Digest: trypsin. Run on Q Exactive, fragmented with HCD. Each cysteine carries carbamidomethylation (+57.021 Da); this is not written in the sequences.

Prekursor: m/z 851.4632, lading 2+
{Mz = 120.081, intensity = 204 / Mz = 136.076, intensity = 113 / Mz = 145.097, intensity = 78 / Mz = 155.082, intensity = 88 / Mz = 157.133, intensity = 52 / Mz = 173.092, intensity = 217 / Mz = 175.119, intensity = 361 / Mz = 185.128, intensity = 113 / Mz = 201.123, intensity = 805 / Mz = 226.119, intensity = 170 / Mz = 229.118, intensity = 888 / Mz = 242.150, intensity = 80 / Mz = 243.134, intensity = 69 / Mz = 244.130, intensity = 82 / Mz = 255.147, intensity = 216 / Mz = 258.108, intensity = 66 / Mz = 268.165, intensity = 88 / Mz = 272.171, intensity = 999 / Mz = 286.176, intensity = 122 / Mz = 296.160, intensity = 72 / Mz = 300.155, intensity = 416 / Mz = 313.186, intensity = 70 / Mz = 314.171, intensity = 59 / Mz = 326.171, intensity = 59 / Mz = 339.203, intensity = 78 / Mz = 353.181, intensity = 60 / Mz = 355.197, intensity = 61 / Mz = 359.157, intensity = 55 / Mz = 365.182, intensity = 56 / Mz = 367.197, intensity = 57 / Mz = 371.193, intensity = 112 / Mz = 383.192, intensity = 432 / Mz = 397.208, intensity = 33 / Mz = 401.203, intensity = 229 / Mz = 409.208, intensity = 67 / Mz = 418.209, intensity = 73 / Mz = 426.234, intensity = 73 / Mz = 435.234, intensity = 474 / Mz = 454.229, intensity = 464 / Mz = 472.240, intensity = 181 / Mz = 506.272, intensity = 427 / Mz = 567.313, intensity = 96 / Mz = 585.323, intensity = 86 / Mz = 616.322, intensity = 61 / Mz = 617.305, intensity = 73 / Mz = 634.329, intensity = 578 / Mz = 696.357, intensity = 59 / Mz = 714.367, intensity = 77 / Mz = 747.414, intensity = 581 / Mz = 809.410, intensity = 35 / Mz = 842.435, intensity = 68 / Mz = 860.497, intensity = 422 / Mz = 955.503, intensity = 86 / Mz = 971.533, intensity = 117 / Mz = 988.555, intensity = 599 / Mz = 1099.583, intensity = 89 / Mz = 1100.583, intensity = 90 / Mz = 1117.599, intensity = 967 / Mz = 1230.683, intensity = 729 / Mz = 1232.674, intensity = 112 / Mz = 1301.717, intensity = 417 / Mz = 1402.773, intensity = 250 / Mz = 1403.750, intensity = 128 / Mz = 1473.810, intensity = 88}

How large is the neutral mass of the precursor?
1700.912 Da, the result of (m/z minus 1.00728) times 2.

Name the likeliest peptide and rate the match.
DLATALEQLLQAYPR
Reliability: high, 99%
Alternatives: nothing close

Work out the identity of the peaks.
175.119 is y1 | 272.171 is y2 | 435.234 is y3 | 506.272 is y4 | 634.329 is y5 | 747.414 is y6 | 860.497 is y7 | 988.555 is y8 | 1117.599 is y9 | 1230.683 is y10 | 1301.717 is y11 | 1402.773 is y12 | 1473.810 is y13 | 229.118 is b2 | 300.155 is b3 | 401.203 is b4 | 472.240 is b5 | 585.323 is b6 | 714.367 is b7 | 955.503 is b9 | 255.147 is y2-NH3 | 418.209 is y3-NH3 | 617.305 is y5-NH3 | 971.533 is y8-NH3 | 1099.583 is y9-H2O | 383.192 is b4-H2O | 454.229 is b5-H2O | 567.313 is b6-H2O | 696.357 is b7-H2O | 201.123 is a2 | 145.097 is internal-AT-CO | 155.082 is internal-AT-H2O | 157.133 is internal-LA-CO | 173.092 is internal-AT | 185.128 is internal-LA | 226.119 is internal-ATA-H2O | 242.150 is internal-QL | 243.134 is internal-LE | 244.130 is internal-ATA | 258.108 is internal-EQ | 268.165 is internal-LAT-H2O | 286.176 is internal-LAT | 296.160 is internal-ALE-H2O | 313.186 is internal-LQA | 314.171 is internal-ALE | 353.181 is internal-LEQ-H2O | 371.193 is internal-LEQ | 136.076 is imm Y | 1100.583 is y9-H2O 13C